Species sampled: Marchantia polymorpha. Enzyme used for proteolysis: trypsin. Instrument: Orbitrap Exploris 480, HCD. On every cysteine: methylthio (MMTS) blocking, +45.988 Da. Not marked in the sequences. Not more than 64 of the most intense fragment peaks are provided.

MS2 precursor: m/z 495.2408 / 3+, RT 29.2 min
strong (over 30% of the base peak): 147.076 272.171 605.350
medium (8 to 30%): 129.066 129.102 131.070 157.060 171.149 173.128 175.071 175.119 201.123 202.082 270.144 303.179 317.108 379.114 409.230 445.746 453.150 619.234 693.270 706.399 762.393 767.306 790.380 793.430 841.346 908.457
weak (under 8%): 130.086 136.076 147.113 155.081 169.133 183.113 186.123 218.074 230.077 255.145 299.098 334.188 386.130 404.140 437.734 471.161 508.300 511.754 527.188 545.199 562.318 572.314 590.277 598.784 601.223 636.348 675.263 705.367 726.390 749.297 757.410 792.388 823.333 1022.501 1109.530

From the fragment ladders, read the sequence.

Precursor m/z = 495.2408, charge = 3+, neutral mass = 1482.701 Da.

y series | from C-terminus | start H2O + H+ (19.018):
y1 175.119: +156.101 = R
y2 272.171: +97.052 = P
y3 409.230: +137.059 = H
y4 508.300: +99.070 = V
y5 605.350: +97.050 = P
y6 706.399: +101.049 = T
y7 793.430: +87.031 = S
y8 908.457: +115.027 = D
y9 1022.501: +114.044 = N
y10 1109.530: +87.029 = S
From the final y ion to the whole peptide (MH+): 374.18 = a gap that this step does not resolve

These steps get as far as [374.18 Da]SNDSTPVHPR, leaving the gaps open.

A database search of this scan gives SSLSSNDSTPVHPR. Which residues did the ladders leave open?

Gap 374.18 -> SSLS (374.180)
Peptide mass: 1482.706 Da (calculated).

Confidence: very strong
Ions assigned:
| m/z | ion |
|---|---|
| 147.076 | a(2) |
| 157.060 | b(2)-H2O |
| 173.128 | int SL-CO |
| 175.071 | b(2) |
| 175.119 | y(1) |
| 183.113 | int SL-H2O |
| 201.123 | int SL |
| 202.082 | int SN |
| 230.077 | int ND |
| 255.145 | y(2)-NH3 |
| 270.144 | b(3)-H2O |
| 272.171 | y(2) |
| 299.098 | int SND-H2O |
| 303.179 | y(5)++ |
| 317.108 | int SND |
| 334.188 | int PVH |
| 404.140 | int SSND |
| 409.230 | y(3) |
| 508.300 | y(4) |
| 511.754 | y(9)++ |
| 590.277 | y(11)-NH3++ |
| 598.784 | y(11)++ |
| 605.350 | y(5) |
| 706.399 | y(6) |
| 793.430 | y(7) |
| 908.457 | y(8) |
| 1022.501 | y(9) |
| 1109.530 | y(10) |